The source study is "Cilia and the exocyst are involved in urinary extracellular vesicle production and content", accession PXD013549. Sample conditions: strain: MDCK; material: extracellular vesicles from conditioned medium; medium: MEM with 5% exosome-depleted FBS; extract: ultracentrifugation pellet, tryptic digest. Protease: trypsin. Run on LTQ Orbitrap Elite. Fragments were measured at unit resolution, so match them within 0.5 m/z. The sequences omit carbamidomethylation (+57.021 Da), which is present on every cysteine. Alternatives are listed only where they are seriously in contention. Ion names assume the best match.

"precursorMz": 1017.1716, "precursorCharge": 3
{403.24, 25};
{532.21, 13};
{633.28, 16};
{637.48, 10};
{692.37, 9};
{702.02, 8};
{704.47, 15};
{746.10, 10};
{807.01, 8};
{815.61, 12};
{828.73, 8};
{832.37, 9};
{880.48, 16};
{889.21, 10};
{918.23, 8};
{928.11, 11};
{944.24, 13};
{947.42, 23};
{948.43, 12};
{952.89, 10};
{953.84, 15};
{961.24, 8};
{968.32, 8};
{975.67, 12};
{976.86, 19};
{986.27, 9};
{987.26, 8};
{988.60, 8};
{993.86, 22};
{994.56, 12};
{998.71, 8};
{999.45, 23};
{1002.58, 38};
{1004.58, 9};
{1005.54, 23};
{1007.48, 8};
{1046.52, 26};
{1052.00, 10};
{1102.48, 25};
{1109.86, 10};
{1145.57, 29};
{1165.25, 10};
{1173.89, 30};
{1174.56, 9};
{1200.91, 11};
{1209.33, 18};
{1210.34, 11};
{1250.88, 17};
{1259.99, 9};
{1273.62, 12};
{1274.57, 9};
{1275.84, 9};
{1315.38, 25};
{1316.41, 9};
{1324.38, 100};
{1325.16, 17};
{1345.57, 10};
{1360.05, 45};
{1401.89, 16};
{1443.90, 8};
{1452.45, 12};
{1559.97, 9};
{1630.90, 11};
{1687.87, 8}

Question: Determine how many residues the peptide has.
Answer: Its length is 31 residues.

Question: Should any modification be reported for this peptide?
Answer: No modifications to list.

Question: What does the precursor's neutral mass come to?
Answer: 3048.493 Da; that is (m/z − 1.00728) times 3.

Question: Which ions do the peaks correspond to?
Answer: [(403.24, "y4"), (532.21, "y5 +E"), (633.28, "y6 +T"), (704.47, "y7 +A"), (832.37, "y8 +Q"), (947.42, "y9 +D"), (1046.52, "y10 +V"), (1145.57, "y11 +V"), (1273.62, "y12 +Q"), (1687.87, "y17"), (692.37, "b7"), (746.10, "b16^2"), (889.21, "b19^2 +SAQ"), (952.89, "b20^2 +Q"), (1002.58, "b21^2 +V"), (1052.00, "b22^2 +V"), (1109.86, "b23^2 +D"), (1173.89, "b24^2 +Q"), (1209.33, "b25^2 +A"), (1259.99, "b26^2 +T"), (1324.38, "b27^2 +E"), (1360.05, "b28^2 +A"), (807.01, "y16-H2O^2"), (1102.48, "b11-NH3"), (1345.57, "b14-NH3"), (1315.38, "b27-H2O^2"), (637.48, "y12^2 or b13-H2O^2"), (1250.88, "y26^2 or b26-H2O^2"), (1452.45, "b30^2 or y30-H2O^2"), (948.43, "y9 isotope")]

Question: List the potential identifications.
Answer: QHVQGAAQEAVTAAGASAQQVVDQATEAGQK
Reliability: 0.99

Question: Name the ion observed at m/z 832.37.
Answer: The peak at m/z 832.37 comes from y8, that is, the last 8 residues (QATEAGQK), charge 1+.